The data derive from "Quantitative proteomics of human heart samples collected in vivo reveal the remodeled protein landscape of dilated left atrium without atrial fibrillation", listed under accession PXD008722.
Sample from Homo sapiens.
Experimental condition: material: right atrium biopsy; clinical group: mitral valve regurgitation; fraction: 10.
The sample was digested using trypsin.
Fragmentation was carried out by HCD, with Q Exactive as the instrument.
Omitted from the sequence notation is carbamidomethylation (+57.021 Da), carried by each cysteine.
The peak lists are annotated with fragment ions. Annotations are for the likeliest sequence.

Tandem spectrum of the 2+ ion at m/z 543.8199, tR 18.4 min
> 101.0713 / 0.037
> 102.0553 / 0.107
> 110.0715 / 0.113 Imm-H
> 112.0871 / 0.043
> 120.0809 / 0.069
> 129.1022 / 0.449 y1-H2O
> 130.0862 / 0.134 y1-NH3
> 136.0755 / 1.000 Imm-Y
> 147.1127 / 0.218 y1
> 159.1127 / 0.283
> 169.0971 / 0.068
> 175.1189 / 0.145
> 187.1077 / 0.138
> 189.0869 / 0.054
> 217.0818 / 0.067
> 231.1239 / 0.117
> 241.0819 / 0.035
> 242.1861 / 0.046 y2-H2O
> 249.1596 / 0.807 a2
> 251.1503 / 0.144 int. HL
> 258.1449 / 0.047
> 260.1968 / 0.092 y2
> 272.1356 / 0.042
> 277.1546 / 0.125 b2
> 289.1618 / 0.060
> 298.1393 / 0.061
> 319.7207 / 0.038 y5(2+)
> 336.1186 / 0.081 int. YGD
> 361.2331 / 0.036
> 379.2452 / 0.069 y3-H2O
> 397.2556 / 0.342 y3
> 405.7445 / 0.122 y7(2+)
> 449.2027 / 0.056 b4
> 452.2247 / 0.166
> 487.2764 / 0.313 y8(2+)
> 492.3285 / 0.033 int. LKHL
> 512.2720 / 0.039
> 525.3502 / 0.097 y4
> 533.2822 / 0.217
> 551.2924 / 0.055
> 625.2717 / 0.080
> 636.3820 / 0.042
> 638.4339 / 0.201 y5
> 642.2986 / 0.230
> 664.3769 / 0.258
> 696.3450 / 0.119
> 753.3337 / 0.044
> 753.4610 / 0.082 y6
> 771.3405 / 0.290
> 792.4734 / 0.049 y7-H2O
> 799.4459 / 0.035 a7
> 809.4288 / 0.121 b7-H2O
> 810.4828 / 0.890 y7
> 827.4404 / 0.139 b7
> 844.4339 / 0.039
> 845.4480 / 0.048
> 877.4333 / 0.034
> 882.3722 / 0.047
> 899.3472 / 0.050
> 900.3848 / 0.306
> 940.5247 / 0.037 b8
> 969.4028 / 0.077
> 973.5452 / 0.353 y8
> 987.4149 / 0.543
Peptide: LYGDLKHLK
Est. probability: 99%
Modifications: none; Chemical formula: C51H83N13O13; Calculated monoisotopic mass: 1085.6233 Da; Precursor error: +1.8 ppm; Protein match: Succinate dehydrogenase [ubiquinone] flavoprotein subunit, mitochondrial (SDHA, P31040); Location: 542-550; Taxon: Homo sapiens; Residues whose order the peaks leave open: none